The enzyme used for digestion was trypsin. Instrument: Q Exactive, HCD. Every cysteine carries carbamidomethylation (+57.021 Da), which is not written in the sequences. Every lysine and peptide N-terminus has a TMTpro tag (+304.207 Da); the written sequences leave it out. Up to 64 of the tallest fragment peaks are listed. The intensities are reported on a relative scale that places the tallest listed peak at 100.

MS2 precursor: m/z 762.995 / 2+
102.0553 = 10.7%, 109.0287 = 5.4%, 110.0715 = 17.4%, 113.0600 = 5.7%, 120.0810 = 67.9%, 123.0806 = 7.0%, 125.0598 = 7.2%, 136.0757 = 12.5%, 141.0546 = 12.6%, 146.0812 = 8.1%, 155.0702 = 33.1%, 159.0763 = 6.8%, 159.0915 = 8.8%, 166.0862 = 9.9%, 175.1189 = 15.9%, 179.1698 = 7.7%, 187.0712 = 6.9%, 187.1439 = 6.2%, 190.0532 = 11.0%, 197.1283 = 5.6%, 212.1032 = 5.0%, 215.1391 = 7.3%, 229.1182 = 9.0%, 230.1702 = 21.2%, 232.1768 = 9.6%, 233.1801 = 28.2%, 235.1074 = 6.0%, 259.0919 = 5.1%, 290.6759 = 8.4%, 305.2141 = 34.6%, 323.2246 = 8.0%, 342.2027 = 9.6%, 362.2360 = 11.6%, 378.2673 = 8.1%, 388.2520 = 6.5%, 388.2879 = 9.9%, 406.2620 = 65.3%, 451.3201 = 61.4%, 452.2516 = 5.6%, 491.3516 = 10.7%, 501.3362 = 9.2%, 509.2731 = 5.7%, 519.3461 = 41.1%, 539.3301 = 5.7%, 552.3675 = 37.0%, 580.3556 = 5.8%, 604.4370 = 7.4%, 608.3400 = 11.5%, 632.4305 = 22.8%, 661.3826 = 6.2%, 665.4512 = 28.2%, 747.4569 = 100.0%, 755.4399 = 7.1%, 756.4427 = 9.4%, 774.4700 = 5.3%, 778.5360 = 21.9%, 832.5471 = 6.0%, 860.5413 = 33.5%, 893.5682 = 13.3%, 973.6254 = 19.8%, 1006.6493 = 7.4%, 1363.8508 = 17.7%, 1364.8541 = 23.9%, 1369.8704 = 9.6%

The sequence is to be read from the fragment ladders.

The precursor's neutral mass is 1523.975 Da, given m/z 762.995 and charge 2+.

y series read C-terminus first; origin at water plus a proton (19.018):
y1 451.3201: +432.3023 = K(+304.21)
y2 552.3675: +101.0474 = T
y3 665.4512: +113.0837 = L/I
y4 778.5360: +113.0848 = L/I
y5 893.5682: +115.0322 = D
y6 1006.6493: +113.0811 = L/I
Intact peptide (MH+) less the final y ion: 518.33 = a gap that fits L/I + T, after taking off the terminal +304.21 (order open)

From a start of one proton (1.007), the b ions read from the N-terminal end:
b1 406.2620: +405.2547 = T with the terminal +304.21
b2 519.3461: +113.0841 = L/I
b3 632.4305: +113.0844 = L/I
b4 747.4569: +115.0264 = D
b5 860.5413: +113.0844 = L/I
b6 973.6254: +113.0841 = L/I
The gap from the last b ion to the whole peptide (MH+, less water) is 533.35, which corresponds to a gap that fits K(+304.21) + T (order open)

Sequence matched: TIIDILTK (theoretical mass 1523.978 Da). Telling L from I takes more than these masses.

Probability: 99%
Ion assignments: LT-CO internal at 187.1439 | LT-H2O internal at 197.1283 | LT internal at 215.1391 | ID internal at 229.1182 | cleaved tag at 305.2141 | IID internal at 342.2027 | a1 at 378.2673 | b1 at 406.2620 | y1 at 451.3201 | a2 at 491.3516 | b2-H2O at 501.3362 | b2 at 519.3461 | y2 at 552.3675 | a3 at 604.4370 | b3 at 632.4305 | y3 at 665.4512 | b4 at 747.4569 | y4 at 778.5360 | a5 at 832.5471 | b5 at 860.5413 | y5 at 893.5682 | b6 at 973.6254 | y6 at 1006.6493